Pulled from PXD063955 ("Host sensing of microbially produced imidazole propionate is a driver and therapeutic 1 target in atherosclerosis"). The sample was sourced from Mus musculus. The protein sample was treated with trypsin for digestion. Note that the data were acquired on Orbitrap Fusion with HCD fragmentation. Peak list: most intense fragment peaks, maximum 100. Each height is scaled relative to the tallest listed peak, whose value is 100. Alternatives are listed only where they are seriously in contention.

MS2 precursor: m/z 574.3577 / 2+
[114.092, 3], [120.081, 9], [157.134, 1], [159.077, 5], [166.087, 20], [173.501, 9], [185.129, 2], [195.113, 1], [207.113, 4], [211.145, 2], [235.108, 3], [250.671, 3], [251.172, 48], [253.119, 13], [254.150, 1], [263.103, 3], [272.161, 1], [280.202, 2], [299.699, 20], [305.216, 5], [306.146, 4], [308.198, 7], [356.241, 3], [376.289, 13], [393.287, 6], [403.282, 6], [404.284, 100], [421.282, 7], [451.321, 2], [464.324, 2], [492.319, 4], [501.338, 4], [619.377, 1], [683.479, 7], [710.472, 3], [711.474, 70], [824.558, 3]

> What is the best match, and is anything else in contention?
(tmtpro)-VPPLIASF (99%)

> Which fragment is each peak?
404.284,b1
711.474,b4
166.087,y1
376.289,a1
253.119,y2
120.081,imm F
683.479,a4
421.282,int(PPLI)
308.198,int(PPL)
159.077,int(AS)
305.216,tag ion
492.319,int(PPLIA)
501.338,b2
306.146,y3-H2O
235.108,y2-H2O
824.558,b5
185.129,int(IA)
211.145,int(PL)
195.113,int(PP)
272.161,int(IAS)
157.134,int(IA-CO)
254.150,int(IAS-H2O)

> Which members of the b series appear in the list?
b1, b2, b4 and b5.

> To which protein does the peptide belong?
Glutathione S-transferase omega-1 (Gsto1, O09131), residues 123 to 130.

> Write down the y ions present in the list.
y1 and y2.

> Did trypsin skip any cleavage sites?
Missed sites: 0.